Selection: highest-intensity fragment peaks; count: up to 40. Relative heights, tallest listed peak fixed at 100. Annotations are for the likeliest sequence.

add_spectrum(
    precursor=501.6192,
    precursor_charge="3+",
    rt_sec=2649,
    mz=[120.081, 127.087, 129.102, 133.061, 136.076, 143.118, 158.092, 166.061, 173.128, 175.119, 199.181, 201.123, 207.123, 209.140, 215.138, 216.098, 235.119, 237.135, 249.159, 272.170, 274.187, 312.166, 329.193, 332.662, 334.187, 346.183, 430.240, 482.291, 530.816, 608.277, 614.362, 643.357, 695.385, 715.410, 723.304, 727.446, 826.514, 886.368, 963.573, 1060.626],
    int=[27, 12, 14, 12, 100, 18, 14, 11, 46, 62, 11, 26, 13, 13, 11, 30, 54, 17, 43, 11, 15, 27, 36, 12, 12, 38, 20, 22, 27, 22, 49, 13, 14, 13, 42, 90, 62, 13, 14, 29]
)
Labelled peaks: 175.119 (y1 +R) | 329.193 (y3 +PG) | 430.240 (y4 +T) | 614.362 (y6 +IA) | 727.446 (y7 +L) | 826.514 (y8 +V) | 963.573 (y9 +H) | 482.291 (y9^2+) | 1060.626 (y10 +P) | 530.816 (y10^2+) | 695.385 (y13^2+ +SQN) | 201.123 (b2 +LS) | 158.092 (y1-17) | 312.166 (y3-17) | 643.357 (y12-17^2+) | 173.128 (a2) | 207.123 (internal PH-28) | 209.140 (internal HV-28) | 216.098 (internal SQ) | 235.119 (internal PH) | 237.135 (internal HV) | 334.187 (internal PHV)
Best hit: LSQNPHVLIATPGR
Confidence: very strong, 99%
Molecular formula: C66H111N21O19 | Calculated mass: 1501.8365 Da | Precursor error: -0.5 ppm | Matched intensity: 62% | Bond coverage: 10 of 13 | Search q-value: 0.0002 | Protein match: ATP-dependent RNA helicase RhlE (PTSG_00624, F2TX07) | Protein's organism: Salpingoeca rosetta

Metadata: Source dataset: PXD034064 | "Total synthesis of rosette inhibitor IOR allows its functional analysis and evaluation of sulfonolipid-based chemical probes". The proteins underwent trypsin digestion.